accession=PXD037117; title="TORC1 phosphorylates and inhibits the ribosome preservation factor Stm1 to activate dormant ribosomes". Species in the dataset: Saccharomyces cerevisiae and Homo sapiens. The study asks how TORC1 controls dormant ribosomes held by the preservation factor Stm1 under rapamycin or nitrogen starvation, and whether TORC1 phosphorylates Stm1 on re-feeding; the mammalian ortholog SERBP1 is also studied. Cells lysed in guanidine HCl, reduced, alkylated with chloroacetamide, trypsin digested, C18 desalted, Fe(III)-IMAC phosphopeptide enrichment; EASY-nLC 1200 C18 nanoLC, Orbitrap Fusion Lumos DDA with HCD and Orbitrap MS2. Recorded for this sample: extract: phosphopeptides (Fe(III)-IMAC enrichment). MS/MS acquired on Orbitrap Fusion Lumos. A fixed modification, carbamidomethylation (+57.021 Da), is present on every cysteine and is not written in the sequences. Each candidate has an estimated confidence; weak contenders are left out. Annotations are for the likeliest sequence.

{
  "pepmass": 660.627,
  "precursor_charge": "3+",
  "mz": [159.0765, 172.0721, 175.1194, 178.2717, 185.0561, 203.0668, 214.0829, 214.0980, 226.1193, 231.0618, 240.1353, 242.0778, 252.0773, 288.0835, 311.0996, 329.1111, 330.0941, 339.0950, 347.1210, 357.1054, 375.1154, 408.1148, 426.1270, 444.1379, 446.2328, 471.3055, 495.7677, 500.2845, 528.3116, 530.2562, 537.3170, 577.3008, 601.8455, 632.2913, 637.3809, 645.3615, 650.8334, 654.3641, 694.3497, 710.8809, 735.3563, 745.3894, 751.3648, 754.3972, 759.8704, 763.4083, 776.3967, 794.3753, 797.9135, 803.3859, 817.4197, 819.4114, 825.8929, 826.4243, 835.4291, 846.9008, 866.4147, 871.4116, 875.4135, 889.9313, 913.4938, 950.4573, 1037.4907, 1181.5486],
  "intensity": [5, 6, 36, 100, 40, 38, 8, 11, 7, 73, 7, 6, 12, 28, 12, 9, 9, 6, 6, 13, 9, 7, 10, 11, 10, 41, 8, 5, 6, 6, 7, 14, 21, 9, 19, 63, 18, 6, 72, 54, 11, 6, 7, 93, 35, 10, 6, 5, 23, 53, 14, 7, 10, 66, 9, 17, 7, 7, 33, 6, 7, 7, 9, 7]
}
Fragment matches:
ion	m/z
y1+	175.1194
a2+	203.0668
b2+	231.0618
b3+	288.0835
a4+	347.1210
b4-H2O+	357.1054
b4+	375.1154
b5-H2O+	444.1379
y7++	446.2328
y4+	471.3055
y8++	495.7677
y9-H3PO4++	528.3116
y9++	577.3008
y10-H3PO4++	601.8455
y6-H3PO4+	637.3809
y11-H3PO4++	645.3615
y10++	650.8334
y11++	694.3497
y12-H3PO4++	710.8809
y6+	735.3563
y13-H3PO4++	754.3972
y12++	759.8704
y13-H2O++	794.3753
y14-H3PO4++	797.9135
y13++	803.3859
y15-H3PO4++	826.4243
y14++	846.9008
y15-H2O++	866.4147
y15++	875.4135
Candidates:
- DDGSSMSFYVRPS[Phospho]PAKR (0.99)
Chemical formula: C81H127N24O30PS
Theoretical neutral mass: 1978.8608 Da
Intensity explained: 69%
Bond coverage: 12 of 16
Neutral mass: 1978.859 Da
Order not fixed by the main ion series: P12-S13, P14-K16